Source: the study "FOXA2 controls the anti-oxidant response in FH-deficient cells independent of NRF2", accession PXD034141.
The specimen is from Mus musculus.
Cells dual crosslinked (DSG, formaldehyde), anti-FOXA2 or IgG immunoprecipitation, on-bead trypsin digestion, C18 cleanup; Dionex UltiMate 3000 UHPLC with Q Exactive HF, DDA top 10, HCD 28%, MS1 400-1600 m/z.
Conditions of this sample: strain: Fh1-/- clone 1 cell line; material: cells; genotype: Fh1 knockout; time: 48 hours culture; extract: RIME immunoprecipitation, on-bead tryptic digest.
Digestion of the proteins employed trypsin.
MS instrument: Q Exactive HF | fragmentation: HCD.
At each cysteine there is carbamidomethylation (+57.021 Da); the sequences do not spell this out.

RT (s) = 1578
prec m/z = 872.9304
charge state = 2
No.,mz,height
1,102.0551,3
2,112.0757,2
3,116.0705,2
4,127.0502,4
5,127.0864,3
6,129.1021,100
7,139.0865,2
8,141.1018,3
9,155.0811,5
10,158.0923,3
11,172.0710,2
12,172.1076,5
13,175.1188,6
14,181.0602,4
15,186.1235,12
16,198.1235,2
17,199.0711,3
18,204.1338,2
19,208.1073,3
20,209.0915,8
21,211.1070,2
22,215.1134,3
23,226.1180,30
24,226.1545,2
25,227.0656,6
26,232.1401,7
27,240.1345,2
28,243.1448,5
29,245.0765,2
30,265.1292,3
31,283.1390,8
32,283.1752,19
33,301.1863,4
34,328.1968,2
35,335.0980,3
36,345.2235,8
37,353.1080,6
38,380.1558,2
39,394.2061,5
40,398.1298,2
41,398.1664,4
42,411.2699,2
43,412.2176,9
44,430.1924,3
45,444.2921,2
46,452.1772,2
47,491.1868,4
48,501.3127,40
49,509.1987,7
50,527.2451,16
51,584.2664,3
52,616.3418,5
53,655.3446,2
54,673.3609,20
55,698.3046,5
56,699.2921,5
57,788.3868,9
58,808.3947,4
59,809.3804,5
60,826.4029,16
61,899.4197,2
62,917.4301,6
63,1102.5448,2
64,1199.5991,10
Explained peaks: {"102.0551": "Imm-E", "158.0923": "y1-NH3", "175.1188": "y1", "186.1235": "b2", "394.2061": "b4-H2O", "412.2176": "b4", "808.3947": "b7-H2O", "809.3804": "b7-NH3", "826.4029": "b7"}
Putative peptide: KGEPEREKPGVESM(ox)R - fairly high
Mods: oxidation on M14
Molecular formula: C71H121N23O26S
Calculated mass: 1743.8574 Da
Explained intensity: 13%
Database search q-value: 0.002
Source protein: Nck-associated protein 1 (Nckap1, P28660)
Location: 652-666
Organism: Mus musculus
Measured neutral mass: 1743.846 Da
Stretches of unproven order: K1-G2, E3-P4, E5-E7, K8-M14